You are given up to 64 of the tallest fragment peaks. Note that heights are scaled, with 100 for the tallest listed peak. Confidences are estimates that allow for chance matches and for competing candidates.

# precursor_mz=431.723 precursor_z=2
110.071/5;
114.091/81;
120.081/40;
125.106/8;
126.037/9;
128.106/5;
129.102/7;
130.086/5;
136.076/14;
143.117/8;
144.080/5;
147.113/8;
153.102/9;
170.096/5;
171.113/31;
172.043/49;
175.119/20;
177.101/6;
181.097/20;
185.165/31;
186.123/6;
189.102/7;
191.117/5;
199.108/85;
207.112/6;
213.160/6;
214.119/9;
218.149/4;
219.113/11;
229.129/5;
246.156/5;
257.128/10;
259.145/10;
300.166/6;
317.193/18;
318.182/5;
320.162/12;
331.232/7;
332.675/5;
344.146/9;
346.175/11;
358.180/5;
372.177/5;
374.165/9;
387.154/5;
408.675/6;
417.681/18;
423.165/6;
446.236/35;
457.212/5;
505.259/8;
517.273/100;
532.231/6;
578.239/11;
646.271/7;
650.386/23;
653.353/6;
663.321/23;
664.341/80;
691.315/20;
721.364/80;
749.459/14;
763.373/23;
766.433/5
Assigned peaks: y1 at 175.12, y2 at 246.16, y3 at 317.19, y4 at 446.24, y5 at 517.27, y6 at 664.34, y6++ at 332.68, y7 at 721.36, b2 at 199.11, b3 at 346.18, y2-NH3 at 229.13, y3-NH3 at 300.17, b2-H2O at 181.10, a1 at 114.09, a2 at 171.11, a3 at 318.18, int. FA-CO at 191.12, int. FA at 219.11, F immonium at 120.08
Proposed peptides:
* (ac)-VGFAEAAR, near certain
Monoisotopic mass: 861.4345 Da
Explained intensity: 58%
From protein: Cathepsin D (CTSD, P07339)
Order not fixed by the main ion series: none

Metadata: Biological source: Homo sapiens. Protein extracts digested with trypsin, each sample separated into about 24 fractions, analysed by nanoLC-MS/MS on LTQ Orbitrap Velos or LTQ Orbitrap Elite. Cleaved with trypsin. Ions fragmented via HCD.